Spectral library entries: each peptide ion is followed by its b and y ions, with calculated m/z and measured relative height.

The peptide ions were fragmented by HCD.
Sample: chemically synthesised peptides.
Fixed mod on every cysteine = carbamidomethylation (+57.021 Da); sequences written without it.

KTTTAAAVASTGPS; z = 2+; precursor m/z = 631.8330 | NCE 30
203.103:10000 <y2>|230.150:200 <b2>|260.124:3401 <y3>|323.182:200 <b7++>|361.172:1200 <y4>
372.716:400 <b8++>|408.235:500 <b9++>|448.204:900 <y5>|503.282:300 <b5>|519.241:900 <y6>
574.320:600 <b6>|618.309:300 <y7>|645.357:1200 <b7>|689.346:300 <y8>|744.425:2100 <b8>
760.384:100 <y9>|815.462:1700 <b9>|902.494:700 <b10>|1003.542:800 <b11>|1060.563:1700 <b12>

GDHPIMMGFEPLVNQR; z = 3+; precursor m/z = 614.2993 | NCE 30
175.119:300 <y1>|303.178:200 <y2>|310.115:600 <b3>|363.716:5200 <y6++>|407.167:100 <b4>
417.220:1600 <y3>|420.181:200 <b8++>|493.715:200 <b9++>|516.289:2800 <y4>|520.251:700 <b5>
606.762:100 <b11++>|629.373:1600 <y5>|651.292:1000 <b6>|726.426:10000 <y6>|782.332:900 <b7>
839.354:2500 <b8>|855.468:500 <y7>|986.422:1700 <b9>|1059.558:100 <y9>|1115.465:1600 <b10>

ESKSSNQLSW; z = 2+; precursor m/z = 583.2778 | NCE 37
205.097:10000 <y1>|217.082:100 <b2>|292.129:8599 <y2>|345.177:300 <b3>|381.175:300 <b7++>
405.213:100 <y3>|432.209:600 <b4>|519.241:400 <b5>|533.272:200 <y4>|633.284:1000 <b6>
761.342:1500 <b7>|821.379:200 <y7>|874.427:300 <b8>|961.458:200 <b9>

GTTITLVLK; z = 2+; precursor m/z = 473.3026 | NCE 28
147.113:1801 <y1>|159.076:2200 <b2>|260.124:300 <b3>|260.197:2000 <y2>|359.265:1000 <y3>
394.268:500 <y7++>|444.792:200 <y8++>|472.349:1400 <y4>|573.397:10000 <y5>|686.481:4600 <y6>
787.529:6802 <y7>

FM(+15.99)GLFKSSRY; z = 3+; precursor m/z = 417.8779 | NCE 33
182.081:200 <y1>|295.111:800 <b2>|320.674:500 <y5++>|338.182:300 <y2>|352.133:1300 <b3>
394.208:1300 <y6++>|425.214:1500 <y3>|450.751:400 <y7++>|465.217:500 <b4>|479.261:2000 <y8++>
512.246:10000 <y4>|552.779:2000 <y9++>|640.341:3601 <y5>|787.410:3101 <y6>|900.494:300 <y7>
957.515:300 <y8>

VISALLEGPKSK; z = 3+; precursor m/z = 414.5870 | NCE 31
147.113:1200 <y1>|213.160:3401 <b2>|230.150:200 <y4++>|234.145:1400 <y2>|258.661:300 <y5++>
300.192:200 <b3>|362.240:300 <y3>|371.229:300 <b4>|379.724:1500 <y7++>|436.266:3000 <y8++>
459.293:2200 <y4>|471.785:1200 <y9++>|515.301:3501 <y10++>|516.314:8999 <y5>|571.843:600 <y11++>
645.357:9702 <y6>|726.440:100 <b7>|758.441:10000 <y7>|871.525:3401 <y8>|942.562:900 <y9>
1029.594:1000 <y10>